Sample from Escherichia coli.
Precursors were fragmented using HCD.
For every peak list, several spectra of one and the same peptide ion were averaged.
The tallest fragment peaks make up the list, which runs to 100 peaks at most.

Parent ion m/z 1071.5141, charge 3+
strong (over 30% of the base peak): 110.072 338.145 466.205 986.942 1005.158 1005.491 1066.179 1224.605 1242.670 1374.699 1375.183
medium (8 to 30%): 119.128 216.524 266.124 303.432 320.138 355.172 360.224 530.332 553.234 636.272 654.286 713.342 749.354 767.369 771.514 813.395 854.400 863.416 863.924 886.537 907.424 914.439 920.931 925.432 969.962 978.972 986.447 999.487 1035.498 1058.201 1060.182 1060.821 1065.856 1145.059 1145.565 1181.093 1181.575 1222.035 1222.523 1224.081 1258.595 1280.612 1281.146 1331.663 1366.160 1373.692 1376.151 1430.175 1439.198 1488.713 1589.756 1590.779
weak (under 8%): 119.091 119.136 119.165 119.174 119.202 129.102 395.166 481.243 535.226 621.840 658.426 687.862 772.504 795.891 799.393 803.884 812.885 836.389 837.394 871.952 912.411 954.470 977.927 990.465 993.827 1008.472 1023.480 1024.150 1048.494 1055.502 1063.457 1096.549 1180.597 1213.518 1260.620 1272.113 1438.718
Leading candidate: AEHQSTLSAGYLQSHTDMPGNDDLKGVNVK (prob. 90%)
Mods: none
Formula: C135H214N40O49S
Calculated monoisotopic mass: 3211.5204 Da
Cleavages seen: 9 of 29
Order taken from the database: A1-H3, G10-L12, Q13-V27, N28-K30
Fragment matches:
110.072	imm(H)
129.102	y1-18
320.138	b3-18
338.145	b3
360.224	y3
395.166	int EHQ
466.205	b4
535.226	b5-18
553.234	b5
636.272	b6-18
654.286	b6
749.354	b7-18
767.369	b7
836.389	b8-18
854.400	b8
907.424	b9-18
925.432	b9
1065.856	parent-17^3
1258.595	b12